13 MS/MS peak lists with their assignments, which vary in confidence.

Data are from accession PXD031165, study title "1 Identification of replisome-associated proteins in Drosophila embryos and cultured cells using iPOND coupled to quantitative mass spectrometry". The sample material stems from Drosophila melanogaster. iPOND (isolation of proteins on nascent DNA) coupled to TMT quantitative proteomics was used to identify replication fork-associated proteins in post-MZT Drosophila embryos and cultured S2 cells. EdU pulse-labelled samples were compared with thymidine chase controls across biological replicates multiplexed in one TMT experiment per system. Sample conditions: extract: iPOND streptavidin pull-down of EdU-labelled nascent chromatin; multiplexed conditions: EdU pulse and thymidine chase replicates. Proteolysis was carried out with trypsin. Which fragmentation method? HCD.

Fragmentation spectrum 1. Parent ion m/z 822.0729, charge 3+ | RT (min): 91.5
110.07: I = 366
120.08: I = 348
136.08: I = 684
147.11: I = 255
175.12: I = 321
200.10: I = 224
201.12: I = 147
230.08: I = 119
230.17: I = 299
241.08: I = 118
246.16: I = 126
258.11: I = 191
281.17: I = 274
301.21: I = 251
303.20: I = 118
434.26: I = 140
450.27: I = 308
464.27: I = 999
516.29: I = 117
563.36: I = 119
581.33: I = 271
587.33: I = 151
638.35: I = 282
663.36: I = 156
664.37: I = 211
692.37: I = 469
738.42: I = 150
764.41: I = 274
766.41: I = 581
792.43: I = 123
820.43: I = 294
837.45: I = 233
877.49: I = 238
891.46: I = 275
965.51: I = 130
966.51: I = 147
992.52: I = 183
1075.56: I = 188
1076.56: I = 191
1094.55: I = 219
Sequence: [TMT6plex]-FGFGQAQEMVM[Oxidation]DLTFAQAAR at M+1
Posterior probability: 0.55
Other candidates: [TMT6plex]-FGFGQAQEM[Oxidation]VMDLTFAQAAR at M+1 (0.45)
The fragments leave the site open.
Precursor neutral mass: 2463.197 Da (M+1 peak)
Peaks accounted for for the leading candidate: y1 175.12; y2 246.16; y5 516.29; y6 663.36; y7 764.41; y8 877.49; y9 992.52; b2 434.26; b3 581.33; b4 638.35; b5 766.41; b6 837.45; b7 965.51; b8 1094.55; y10-CH4SO 1075.56; b6-NH3 820.43; a5 738.42; imm. F 120.08; cleaved tag 230.17; y6 isotope 664.37; b7 isotope 966.51; y10-CH4SO isotope 1076.56

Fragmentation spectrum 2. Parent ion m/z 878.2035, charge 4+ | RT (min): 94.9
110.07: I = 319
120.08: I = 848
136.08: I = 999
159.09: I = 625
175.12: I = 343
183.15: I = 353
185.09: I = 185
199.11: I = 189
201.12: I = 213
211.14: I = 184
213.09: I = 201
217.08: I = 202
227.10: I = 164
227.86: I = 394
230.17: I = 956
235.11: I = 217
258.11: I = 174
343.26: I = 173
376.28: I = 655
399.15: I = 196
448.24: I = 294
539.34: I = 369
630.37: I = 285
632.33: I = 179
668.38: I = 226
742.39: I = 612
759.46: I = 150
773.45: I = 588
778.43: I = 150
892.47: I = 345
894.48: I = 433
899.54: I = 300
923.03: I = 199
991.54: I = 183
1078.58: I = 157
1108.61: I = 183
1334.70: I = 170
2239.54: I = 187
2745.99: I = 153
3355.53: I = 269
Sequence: [TMT6plex]-VFTGSGNVSQGAQEVFSELPIEYVPPEMLR
Posterior probability: 0.60
Other candidates: anything else (0.40)
Precursor neutral mass: 3508.785 Da
Peaks accounted for: y1 175.12; y6 742.39; b6 778.43; b7 892.47; b8 991.54; b9 1078.58; b12 1334.70; imm. F 120.08; imm. Y 136.08; cleaved tag 230.17

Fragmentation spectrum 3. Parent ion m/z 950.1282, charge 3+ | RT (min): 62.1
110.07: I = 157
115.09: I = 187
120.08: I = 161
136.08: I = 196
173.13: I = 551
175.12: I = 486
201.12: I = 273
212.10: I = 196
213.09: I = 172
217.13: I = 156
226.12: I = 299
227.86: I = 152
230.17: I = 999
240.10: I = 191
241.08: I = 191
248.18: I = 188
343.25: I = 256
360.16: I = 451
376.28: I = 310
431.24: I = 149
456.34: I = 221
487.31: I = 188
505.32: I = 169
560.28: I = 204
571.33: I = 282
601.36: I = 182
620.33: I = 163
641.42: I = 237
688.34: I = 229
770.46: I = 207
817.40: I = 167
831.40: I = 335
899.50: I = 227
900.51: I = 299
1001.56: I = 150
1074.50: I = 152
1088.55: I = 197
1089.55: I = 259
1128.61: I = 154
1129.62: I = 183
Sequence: [TMT6plex]-LIGQEETQLQM[Oxidation]EQEQQ[Deamidated]QEQQR at M+1
Posterior probability: 0.45
Other candidates: [TMT6plex]-LIGQEETQLQM[Oxidation]EQEQ[Deamidated]QQEQQR at M+1 (0.20); [TMT6plex]-LIGQEETQLQ[Deamidated]M[Oxidation]EQEQQQEQQR at M+1 (0.10); [TMT6plex]-LIGQEETQLQM[Oxidation]EQ[Deamidated]EQQQEQQR at M+1 (0.05); anything else (0.20)
Precursor neutral mass: 2847.363 Da (M+1 peak)
Peaks accounted for for the leading candidate: y1 175.12; y3 431.24; y4 560.28; y5 688.34; b1 343.25; b2 456.34; b4 641.42; b5 770.46; b6 899.50; b8 1128.61; cleaved tag 230.17; b6 isotope 900.51; b8 isotope 1129.62

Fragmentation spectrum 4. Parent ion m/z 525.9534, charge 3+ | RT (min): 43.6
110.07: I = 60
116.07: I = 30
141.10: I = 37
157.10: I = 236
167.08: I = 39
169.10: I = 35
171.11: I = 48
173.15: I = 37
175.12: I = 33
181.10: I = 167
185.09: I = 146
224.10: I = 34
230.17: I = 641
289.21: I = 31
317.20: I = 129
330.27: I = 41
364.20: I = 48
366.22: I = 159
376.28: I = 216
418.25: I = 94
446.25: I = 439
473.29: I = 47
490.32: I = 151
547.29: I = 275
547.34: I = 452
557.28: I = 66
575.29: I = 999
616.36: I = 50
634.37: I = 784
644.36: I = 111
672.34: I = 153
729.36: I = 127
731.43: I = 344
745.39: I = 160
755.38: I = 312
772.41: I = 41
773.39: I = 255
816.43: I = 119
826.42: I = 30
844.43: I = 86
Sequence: [TMT6plex]-SEEPTAPSGNK[TMT6plex] at M+1
Posterior probability: 0.99
Other candidates: none
Monoisotopic mass: 1573.8353 Da | Matched intensity: 89% | Bonds covered: 10 of 10 | Precursor neutral mass: 1574.838 Da (M+1 peak)
Peaks accounted for: y1 376.28; y2 490.32; y3 547.34; y4 634.37; y5 731.43; y5++ 366.22; b1 317.20; b2 446.25; b3 575.29; b4 672.34; b5 773.39; b6 844.43; y2-NH3 473.29; y4-H2O 616.36; b3-H2O 557.28; b5-H2O 755.38; b6-H2O 826.42; a1 289.21; a2 418.25; a3 547.29; a5 745.39; a6 816.43; int AP-CO 141.10; int PS-CO 157.10; int PS-H2O 167.08; int AP 169.10; int PS 185.09; cleaved tag 230.17

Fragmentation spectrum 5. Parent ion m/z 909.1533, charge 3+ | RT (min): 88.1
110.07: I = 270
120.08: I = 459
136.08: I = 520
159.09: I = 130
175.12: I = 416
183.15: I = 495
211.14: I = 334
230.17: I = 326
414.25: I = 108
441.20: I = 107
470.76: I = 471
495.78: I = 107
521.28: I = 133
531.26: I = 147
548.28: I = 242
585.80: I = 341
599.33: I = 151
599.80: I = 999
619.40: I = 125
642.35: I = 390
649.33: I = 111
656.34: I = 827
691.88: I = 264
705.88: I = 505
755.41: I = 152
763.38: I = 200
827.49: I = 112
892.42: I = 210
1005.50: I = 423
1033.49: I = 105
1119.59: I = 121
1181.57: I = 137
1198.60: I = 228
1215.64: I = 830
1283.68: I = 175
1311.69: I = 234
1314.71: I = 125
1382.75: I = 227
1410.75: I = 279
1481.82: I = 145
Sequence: [TMT6plex]-YLRYDEELVVPIIENTPFER at M+1
Posterior probability: 0.99
Other candidates: none
Monoisotopic mass: 2723.4373 Da | Matched intensity: 78% | Bonds covered: 11 of 19 | Precursor neutral mass: 2724.438 Da (M+1 peak)
Peaks accounted for: y1 175.12; y4 548.28; y5 649.33; y6 763.38; y7 892.42; y8 1005.50; y10 1215.64; y11 1314.71; b5++ 470.76; b7 1198.60; b7++ 599.80; b8 1311.69; b8++ 656.34; b9 1410.75; b9++ 705.88; b10++ 755.41; y4-NH3 531.26; b7-NH3 1181.57; a8 1283.68; a9 1382.75; int PI-CO 183.15; int PI 211.14; imm. F 120.08; imm. Y 136.08; cleaved tag 230.17

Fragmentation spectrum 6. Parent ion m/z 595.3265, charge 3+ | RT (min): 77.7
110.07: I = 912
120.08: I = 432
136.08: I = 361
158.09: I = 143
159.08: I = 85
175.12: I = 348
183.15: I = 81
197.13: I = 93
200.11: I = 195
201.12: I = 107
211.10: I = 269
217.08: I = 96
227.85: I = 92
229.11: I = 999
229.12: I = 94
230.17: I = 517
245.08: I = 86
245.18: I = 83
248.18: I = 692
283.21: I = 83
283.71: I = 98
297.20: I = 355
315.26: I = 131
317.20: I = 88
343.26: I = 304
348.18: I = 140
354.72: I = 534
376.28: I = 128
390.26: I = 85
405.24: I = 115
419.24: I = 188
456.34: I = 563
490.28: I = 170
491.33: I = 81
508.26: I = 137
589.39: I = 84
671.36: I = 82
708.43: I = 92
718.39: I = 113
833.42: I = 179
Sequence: [TMT6plex]-ILHDEIDLDMLAR at M+1
Posterior probability: 0.99
Other candidates: none
Monoisotopic mass: 1781.9549 Da | Matched intensity: 52% | Bonds covered: 9 of 12 | Precursor neutral mass: 1782.958 Da (M+1 peak)
Peaks accounted for: y1 175.12; y4 490.28; y6 718.39; y7 833.42; b1 343.26; b2 456.34; b3++ 297.20; b4 708.43; b4++ 354.72; b5++ 419.24; y1-NH3 158.09; a1 315.26; int ID-CO 201.12; int DE-CO 217.08; int ID 229.12; int DE 245.08; imm. H 110.07; cleaved tag 230.17

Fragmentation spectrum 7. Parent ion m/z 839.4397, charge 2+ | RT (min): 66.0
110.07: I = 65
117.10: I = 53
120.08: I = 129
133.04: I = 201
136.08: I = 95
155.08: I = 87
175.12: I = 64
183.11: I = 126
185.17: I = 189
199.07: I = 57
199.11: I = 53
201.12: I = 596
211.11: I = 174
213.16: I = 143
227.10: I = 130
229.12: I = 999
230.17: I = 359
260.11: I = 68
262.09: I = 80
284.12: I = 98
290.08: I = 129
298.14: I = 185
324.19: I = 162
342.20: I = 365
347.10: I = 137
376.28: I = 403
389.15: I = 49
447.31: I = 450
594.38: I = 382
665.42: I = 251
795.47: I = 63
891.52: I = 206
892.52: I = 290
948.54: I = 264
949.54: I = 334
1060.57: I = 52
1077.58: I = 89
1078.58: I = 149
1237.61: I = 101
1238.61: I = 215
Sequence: EVLVC[Carbamidomethyl]EGPEAFAK[TMT6plex]
Posterior probability: 0.99
Other candidates: none
Monoisotopic mass: 1676.8646 Da | Matched intensity: 81% | Bonds covered: 10 of 12 | Precursor neutral mass: 1676.865 Da
Peaks accounted for: y1 376.28; y2 447.31; y3 594.38; y4 665.42; y6 891.52; y7 948.54; y8 1077.58; y9 1237.61; b2 229.12; b3 342.20; b2-H2O 211.11; b3-H2O 324.19; a2 201.12; int GP 155.08; int VL-CO 185.17; int PE-CO 199.11; int VL 213.16; int PE 227.10; int VC[Carbamidomethyl] 260.11; int C[Carbamidomethyl]E-CO 262.09; int EGP 284.12; int C[Carbamidomethyl]E 290.08; int PEA 298.14; int C[Carbamidomethyl]EG 347.10; int VC[Carbamidomethyl]E 389.15; imm. F 120.08; imm. C(cam) 133.04; cleaved tag 230.17

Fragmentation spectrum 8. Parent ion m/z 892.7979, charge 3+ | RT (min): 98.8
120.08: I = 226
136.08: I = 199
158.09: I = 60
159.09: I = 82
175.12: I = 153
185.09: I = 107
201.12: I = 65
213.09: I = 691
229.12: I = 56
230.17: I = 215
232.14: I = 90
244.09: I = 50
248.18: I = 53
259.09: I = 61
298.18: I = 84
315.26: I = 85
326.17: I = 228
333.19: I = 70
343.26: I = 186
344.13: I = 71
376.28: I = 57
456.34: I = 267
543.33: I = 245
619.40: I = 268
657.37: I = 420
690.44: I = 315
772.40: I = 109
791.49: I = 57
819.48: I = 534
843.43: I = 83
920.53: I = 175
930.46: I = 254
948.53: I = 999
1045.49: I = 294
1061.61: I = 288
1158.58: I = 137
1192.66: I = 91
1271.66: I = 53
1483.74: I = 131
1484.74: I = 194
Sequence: [TMT6plex]-LLYAEEIMPDILDSADNPLTGR at M+1
Posterior probability: 0.99
Other candidates: none
Monoisotopic mass: 2674.3727 Da | Matched intensity: 93% | Bonds covered: 19 of 21 | Precursor neutral mass: 2675.372 Da (M+1 peak)
Peaks accounted for: y1 175.12; y2 232.14; y3 333.19; y5 543.33; y6 657.37; y7 772.40; y8 843.43; y9 930.46; y10 1045.49; y11 1158.58; y12 1271.66; y14 1483.74; b1 343.26; b2 456.34; b3 619.40; b4 690.44; b5 819.48; b6 948.53; b7 1061.61; b8 1192.66; y1-NH3 158.09; a1 315.26; a5 791.49; a6 920.53; int PD-CO 185.09; int DI-CO 201.12; int PD 213.09; int DI 229.12; int EE 259.09; int PDI 326.17; int MPD 344.13; imm. Y 136.08; cleaved tag 230.17; y14 isotope 1484.74

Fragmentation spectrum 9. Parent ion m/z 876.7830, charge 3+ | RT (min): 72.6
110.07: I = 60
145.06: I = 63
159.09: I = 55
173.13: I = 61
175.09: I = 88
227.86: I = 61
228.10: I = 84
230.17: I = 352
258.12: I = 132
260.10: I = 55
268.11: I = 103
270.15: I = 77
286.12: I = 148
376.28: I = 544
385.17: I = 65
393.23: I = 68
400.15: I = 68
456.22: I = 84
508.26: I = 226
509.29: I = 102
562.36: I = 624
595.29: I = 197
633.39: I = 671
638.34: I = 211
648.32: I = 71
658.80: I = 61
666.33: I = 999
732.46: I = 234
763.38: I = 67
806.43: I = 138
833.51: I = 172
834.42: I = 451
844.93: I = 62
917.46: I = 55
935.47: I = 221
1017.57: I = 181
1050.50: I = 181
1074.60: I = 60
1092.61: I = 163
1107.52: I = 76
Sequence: [TMT6plex]-YDSAPATDGSGTALGW[Oxidation]TVAWK[TMT6plex]
Posterior probability: 0.75
Other candidates: anything else (0.25)
Precursor neutral mass: 2627.327 Da
Peaks accounted for: y1 376.28; y2 562.36; y3 633.39; y4 732.46; y5 833.51; y7 1092.61; b1 393.23; b2 508.26; b3 595.29; b4 666.33; b5 763.38; b6 834.42; b7 935.47; b8 1050.50; b9 1107.52; y6-H2O 1017.57; y6-H2O++ 509.29; y7-H2O 1074.60; b4-H2O 648.32; b7-H2O 917.46; a4 638.34; a6 806.43; int GS 145.06; int AW 258.12; int GW[Oxidation] 260.10; int PAT 270.15; int PATD 385.17; imm. W 159.09; cleaved tag 230.17

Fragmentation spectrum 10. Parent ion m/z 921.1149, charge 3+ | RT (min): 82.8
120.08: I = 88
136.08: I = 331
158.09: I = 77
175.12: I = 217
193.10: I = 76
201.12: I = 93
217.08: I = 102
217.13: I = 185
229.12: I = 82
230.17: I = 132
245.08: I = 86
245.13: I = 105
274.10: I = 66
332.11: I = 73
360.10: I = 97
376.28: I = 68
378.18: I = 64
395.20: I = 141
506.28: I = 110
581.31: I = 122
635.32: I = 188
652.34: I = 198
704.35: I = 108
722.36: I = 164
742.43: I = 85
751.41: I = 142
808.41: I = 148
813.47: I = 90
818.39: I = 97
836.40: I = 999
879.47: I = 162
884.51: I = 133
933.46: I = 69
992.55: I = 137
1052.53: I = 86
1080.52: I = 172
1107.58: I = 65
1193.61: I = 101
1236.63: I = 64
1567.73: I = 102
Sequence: [TMT6plex]-FEESNPFISEDEDIQVASVGYR at M+1
Posterior probability: 0.99
Other candidates: none
Monoisotopic mass: 2759.3129 Da | Matched intensity: 91% | Bonds covered: 16 of 21 | Precursor neutral mass: 2760.323 Da (M+1 peak)
Peaks accounted for: y1 175.12; y3 395.20; y5 581.31; y6 652.34; y7 751.41; y8 879.47; y9 992.55; y10 1107.58; y11 1236.63; y14 1567.73; b2 506.28; b3 635.32; b4 722.36; b5 836.40; b6 933.46; b7 1080.52; b8 1193.61; y1-NH3 158.09; y3-NH3 378.18; b4-H2O 704.35; b5-H2O 818.39; a5 808.41; a7 1052.53; int IS 201.12; int ES 217.08; int PF-CO 217.13; int DI 229.12; int ED 245.08; int PF 245.13; int SED 332.11; int DED 360.10; imm. F 120.08; imm. Y 136.08; cleaved tag 230.17

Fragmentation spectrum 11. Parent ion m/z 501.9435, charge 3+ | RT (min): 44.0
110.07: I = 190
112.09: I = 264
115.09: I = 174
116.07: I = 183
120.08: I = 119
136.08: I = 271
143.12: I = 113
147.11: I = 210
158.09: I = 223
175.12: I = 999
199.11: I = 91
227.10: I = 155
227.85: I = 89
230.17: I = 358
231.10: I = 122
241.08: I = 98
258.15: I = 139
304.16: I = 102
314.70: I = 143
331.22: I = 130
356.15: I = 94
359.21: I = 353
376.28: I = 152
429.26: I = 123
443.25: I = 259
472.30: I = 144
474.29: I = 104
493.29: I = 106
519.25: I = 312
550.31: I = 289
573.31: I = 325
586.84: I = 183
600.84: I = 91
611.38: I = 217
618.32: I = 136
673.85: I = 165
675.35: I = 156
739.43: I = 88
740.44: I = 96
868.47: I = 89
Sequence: [TMT6plex]-ELRQEVNTER at M+1
Posterior probability: 0.99
Other candidates: none
Monoisotopic mass: 1501.8052 Da | Matched intensity: 53% | Bonds covered: 7 of 9 | Precursor neutral mass: 1502.809 Da (M+1 peak)
Peaks accounted for: y1 175.12; y2 304.16; y4 519.25; y5 618.32; b1 359.21; b2 472.30; b3++ 314.70; b5++ 443.25; y1-NH3 158.09; b3-NH3 611.38; b4-NH3 739.43; b5-NH3 868.47; a1 331.22; int TE 231.10; imm. R-NH3 112.09; cleaved tag 230.17; b4-NH3 isotope 740.44

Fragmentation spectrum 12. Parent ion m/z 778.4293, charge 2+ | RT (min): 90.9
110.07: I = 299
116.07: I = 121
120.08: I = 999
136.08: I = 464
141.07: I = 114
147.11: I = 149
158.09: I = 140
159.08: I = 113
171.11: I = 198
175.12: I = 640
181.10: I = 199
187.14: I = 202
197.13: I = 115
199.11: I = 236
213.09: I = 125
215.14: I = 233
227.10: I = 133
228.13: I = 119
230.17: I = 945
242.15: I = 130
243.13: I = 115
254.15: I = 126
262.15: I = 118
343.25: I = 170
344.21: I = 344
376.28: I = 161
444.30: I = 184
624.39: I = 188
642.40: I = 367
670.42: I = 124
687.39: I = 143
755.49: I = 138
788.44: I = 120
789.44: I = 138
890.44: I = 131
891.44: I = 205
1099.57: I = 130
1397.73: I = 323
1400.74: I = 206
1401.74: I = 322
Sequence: [TMT6plex]-NLTETFANLFR at M+1
Posterior probability: 0.70
Other candidates: anything else (0.30)
Precursor neutral mass: 1554.844 Da (M+1 peak)
Peaks accounted for: y1 175.12; b1 344.21; b4 687.39; b5 788.44; y1-NH3 158.09; imm. F 120.08; cleaved tag 230.17; b5 isotope 789.44

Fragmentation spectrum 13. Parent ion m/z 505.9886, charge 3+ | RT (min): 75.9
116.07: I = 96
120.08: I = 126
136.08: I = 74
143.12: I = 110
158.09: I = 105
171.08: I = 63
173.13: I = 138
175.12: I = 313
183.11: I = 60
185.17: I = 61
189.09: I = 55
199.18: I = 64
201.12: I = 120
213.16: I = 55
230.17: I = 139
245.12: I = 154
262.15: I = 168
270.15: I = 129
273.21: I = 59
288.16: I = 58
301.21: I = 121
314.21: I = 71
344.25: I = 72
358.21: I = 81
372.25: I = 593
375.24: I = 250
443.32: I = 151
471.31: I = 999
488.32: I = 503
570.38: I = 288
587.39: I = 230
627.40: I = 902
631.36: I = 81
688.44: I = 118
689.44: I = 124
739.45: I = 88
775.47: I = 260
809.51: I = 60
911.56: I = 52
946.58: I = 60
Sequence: [TMT6plex]-AAVVGISTVILSR at M+1
Posterior probability: 0.99
Other candidates: none
Monoisotopic mass: 1513.9395 Da | Matched intensity: 90% | Bonds covered: 12 of 12 | Precursor neutral mass: 1514.944 Da (M+1 peak)
Peaks accounted for: y1 175.12; y2 262.15; y3 375.24; y4 488.32; y5 587.39; y6 688.44; y7 775.47; b1 301.21; b2 372.25; b3 471.31; b4 570.38; b5 627.40; y1-NH3 158.09; y2-NH3 245.12; y3-NH3 358.21; b7-H2O 809.51; a1 273.21; a2 344.25; a3 443.32; int ST-H2O 171.08; int IS-CO 173.13; int IS-H2O 183.11; int VI-CO 185.17; int ST 189.09; int IS 201.12; int VI 213.16; int STV-H2O 270.15; int STV 288.16; int TVI 314.21; cleaved tag 230.17; y6 isotope 689.44